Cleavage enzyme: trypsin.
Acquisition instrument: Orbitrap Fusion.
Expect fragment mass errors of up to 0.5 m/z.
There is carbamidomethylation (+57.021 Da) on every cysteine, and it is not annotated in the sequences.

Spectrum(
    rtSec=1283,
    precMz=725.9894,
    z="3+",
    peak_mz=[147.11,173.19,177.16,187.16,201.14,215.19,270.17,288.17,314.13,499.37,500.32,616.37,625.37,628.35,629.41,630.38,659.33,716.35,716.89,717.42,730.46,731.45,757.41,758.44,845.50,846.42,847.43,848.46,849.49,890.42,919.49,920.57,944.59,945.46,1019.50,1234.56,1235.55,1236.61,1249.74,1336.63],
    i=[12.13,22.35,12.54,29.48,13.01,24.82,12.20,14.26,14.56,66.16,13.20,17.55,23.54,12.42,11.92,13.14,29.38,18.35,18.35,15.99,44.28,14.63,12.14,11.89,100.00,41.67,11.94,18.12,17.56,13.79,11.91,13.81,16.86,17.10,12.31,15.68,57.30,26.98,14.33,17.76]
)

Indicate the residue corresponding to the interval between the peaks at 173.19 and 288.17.
Measured gap 114.98 versus residue mass 115.03: a match to aspartate (D).

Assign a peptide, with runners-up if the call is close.
ATDLDNDGVDDTVDACPNLR, confident

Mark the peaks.
mz,ion
173.19,b2
270.17,b3-H2O or y2-H2O
288.17,b3
499.37,y4
500.32,y4+i
630.38,b6
659.33,y5
716.35,y13²⁺
730.46,y6
731.45,y6+i
845.50,y7
846.42,y7+i
944.59,y8